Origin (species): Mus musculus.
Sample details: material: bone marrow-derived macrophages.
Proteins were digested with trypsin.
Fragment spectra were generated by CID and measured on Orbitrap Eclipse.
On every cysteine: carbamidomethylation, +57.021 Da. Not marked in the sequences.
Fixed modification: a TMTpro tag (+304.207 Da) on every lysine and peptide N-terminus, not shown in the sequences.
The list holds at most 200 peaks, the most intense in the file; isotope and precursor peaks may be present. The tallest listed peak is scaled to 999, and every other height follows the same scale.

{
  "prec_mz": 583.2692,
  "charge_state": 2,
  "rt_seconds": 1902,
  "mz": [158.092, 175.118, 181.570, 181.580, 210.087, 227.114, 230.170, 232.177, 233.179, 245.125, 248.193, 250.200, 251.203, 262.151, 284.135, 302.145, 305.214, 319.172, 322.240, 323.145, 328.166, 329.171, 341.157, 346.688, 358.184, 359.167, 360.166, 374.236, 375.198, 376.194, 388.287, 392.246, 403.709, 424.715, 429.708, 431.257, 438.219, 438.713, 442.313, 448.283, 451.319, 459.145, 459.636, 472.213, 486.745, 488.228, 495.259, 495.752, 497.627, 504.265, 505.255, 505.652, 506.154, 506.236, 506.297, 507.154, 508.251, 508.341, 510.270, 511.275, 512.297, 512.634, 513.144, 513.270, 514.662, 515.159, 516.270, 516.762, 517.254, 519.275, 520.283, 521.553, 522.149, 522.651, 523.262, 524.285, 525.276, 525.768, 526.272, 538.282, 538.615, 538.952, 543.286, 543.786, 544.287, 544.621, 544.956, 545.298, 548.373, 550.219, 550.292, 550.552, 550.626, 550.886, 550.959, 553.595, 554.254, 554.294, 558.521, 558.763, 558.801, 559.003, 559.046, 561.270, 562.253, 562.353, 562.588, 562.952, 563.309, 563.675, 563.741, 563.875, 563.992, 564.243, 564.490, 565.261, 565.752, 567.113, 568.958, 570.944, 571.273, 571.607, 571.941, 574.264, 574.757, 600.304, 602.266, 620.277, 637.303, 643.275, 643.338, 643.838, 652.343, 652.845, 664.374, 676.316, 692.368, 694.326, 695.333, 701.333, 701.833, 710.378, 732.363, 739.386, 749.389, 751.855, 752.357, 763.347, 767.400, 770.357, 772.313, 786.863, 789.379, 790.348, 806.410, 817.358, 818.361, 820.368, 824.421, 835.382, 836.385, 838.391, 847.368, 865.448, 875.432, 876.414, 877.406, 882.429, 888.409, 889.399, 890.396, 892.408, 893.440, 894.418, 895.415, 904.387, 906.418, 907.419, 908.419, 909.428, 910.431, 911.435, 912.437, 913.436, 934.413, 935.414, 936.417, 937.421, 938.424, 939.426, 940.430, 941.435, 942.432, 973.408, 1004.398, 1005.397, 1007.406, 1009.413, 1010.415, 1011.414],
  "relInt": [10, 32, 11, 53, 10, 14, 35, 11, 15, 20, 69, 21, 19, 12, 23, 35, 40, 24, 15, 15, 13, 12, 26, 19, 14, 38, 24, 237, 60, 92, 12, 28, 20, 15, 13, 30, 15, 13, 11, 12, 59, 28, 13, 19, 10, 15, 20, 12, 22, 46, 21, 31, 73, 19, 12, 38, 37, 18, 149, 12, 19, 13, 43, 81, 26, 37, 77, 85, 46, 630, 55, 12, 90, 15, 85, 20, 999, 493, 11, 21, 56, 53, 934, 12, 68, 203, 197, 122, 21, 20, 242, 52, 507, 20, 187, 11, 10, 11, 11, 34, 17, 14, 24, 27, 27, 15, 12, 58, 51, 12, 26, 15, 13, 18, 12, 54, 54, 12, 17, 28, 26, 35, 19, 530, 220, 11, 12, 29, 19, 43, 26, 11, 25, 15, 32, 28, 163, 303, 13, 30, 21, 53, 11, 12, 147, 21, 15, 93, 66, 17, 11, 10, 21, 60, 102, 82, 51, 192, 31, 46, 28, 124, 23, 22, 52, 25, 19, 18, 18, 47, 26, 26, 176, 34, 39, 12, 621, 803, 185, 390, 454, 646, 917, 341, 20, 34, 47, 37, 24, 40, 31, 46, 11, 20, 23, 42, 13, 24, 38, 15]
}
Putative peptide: S[+79.9663]GNFGGSR, probability 99%
Modified residues: phosphorylation on S1
Chemical formula: C39[13C]7H74N13[15N]2O18P
Precursor mass error: -0.9 ppm
From protein: Heterogeneous nuclear ribonucleoproteins A2/B1 (Hnrnpa2b1, O88569)
Residues the ladder does not order: none
Peak identities:
y1: 175.118
y2: 262.151
y3: 319.172
y4: 376.194
y5: 523.262
y6: 637.303
y7: 694.326
b1: 472.213
b3: 643.275
b4: 790.348
b5: 847.368
b6: 904.387
y1-NH3: 158.092
y2-NH3: 245.125
y3-NH3: 302.145
y4-H2O: 358.184
y4-NH3: 359.167
y5-H2O: 505.255
y5-NH3: 506.236
y6-NH3: 620.277
y7-H2O: 676.316
b2-H3PO4: 431.257
b3-H3PO4: 545.298
b4-H3PO4: 692.368
b5-H3PO4: 749.389
b6-H3PO4: 806.410
b7-H3PO4: 893.440
b7-H2O: 973.408
prec-H2O++: 574.264
prec-NH3++: 574.757
cleaved tag: 305.214
y7 isotope: 695.333